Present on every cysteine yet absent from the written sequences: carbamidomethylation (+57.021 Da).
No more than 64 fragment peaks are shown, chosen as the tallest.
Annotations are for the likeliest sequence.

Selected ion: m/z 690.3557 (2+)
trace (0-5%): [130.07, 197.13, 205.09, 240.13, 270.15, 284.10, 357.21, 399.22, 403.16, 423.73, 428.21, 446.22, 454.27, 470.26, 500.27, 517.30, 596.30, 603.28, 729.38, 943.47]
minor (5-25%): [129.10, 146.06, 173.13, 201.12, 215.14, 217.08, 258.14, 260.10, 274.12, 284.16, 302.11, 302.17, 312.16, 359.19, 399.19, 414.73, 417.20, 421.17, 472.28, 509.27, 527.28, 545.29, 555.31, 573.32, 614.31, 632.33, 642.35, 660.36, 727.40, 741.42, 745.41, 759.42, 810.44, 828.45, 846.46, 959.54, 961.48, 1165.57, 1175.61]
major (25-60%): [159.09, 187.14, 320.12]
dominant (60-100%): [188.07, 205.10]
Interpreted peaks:
205.10: y1 +W
320.12: y2 +D
421.17: y3 +T
1165.57: y10
215.14: b2 +TI
472.28: b4 +KE
573.32: b5 +T
660.36: b6 +S
759.42: b7 +V
846.46: b8 +S
423.73: b8²⁺
959.54: b9 +L
1175.61: b11 +TD
302.11: y2-H2O
403.16: y3-H2O
603.28: y5-H2O
197.13: b2-H2O
454.27: b4-H2O
555.31: b5-H2O
642.35: b6-H2O
741.42: b7-H2O
828.45: b8-H2O
414.73: b8-H2O²⁺
187.14: a2
173.13: int SL-CO
201.12: int SL
217.08: int TD
240.13: int KE-H2O
258.14: int KE
284.16: int SLT-H2O
302.17: int SLT
359.19: int KET
417.20: int ETSV
446.22: int KETS
159.09: Imm-W
Potential peptides:
#1 TIKETSVSLTDW (very high, 99%)
Precursor error: -0.8 ppm
Share of listed intensity explained: 61%
Bond coverage: 9 of 11
Protein: Multifunctional fusion protein (alh-6, G5EC31)
Protein positions: 546-557
Taxon: Caenorhabditis elegans
Residues the ladder does not order: T1-I2, K3-E4

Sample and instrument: Taxonomy: Caenorhabditis elegans. Experimental condition: strain: syp-4::ha(ie29); gfp::cosa-1(meIs8); genotype: HA-tagged SYP-4, GFP-tagged COSA-1; material: meiotic nuclei from germline; time: young adult (48 hours after L1); medium: peptone-enriched nematode growth medium with E. coli OP50; treatment: bait: anti-HA antibody (SYP-4::HA); extract: anti-HA immunoprecipitation, in-gel digestion. Protein digestion was performed with chymotrypsin.